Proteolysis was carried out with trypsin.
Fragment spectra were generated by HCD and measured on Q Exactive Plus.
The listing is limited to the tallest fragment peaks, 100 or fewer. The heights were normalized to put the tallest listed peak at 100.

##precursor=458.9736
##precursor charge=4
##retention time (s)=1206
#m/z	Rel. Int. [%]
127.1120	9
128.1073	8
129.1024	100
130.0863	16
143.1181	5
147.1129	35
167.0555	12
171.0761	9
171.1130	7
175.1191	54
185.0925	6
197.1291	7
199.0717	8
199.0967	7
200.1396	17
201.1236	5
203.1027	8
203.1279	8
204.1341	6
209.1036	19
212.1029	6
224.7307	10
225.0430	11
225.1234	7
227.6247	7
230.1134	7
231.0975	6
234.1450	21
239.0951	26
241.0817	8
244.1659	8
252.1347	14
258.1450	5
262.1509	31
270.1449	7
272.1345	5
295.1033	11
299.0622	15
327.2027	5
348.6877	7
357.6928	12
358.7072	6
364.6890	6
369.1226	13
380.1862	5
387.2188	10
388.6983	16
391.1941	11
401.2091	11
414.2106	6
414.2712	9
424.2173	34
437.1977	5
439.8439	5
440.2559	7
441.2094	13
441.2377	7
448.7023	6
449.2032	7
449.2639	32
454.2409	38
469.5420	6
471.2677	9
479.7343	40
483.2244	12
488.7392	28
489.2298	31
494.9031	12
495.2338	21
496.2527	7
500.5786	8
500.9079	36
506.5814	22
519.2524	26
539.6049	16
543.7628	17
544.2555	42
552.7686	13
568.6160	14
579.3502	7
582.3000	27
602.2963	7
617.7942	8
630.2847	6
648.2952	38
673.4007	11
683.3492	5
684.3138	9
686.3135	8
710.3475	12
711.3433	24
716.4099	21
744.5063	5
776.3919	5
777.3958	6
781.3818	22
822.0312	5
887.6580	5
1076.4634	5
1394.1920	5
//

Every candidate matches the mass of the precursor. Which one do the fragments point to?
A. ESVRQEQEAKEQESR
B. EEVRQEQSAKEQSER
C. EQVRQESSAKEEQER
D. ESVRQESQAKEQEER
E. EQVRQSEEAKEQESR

Option A. The b and y ions that match come to 13 for A, 8 for B, 3 for C, 5 for D and 11 for E.

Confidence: 99%
Assigned peaks:
175.1191,y1+
544.2555,y9-NH3++
479.7343,y8-H2O++
454.2409,b4-H2O+
648.2952,y5+
424.2173,y7++
262.1509,y2+
488.7392,y8++
582.3000,b5-H2O+
519.2524,y4+
711.3433,b6-H2O+
506.5814,y12+++
543.7628,y9-H2O++
539.6049,y13+++
388.6983,y6++
568.6160,y14+++
552.7686,y9++
391.1941,y3+
471.2677,internal SVRQ
199.0717,b2-H2O+
227.6247,b4-H2O++
630.2847,y5-H2O+
414.2106,internal RQE
380.1862,y6-NH3++
776.3919,y6+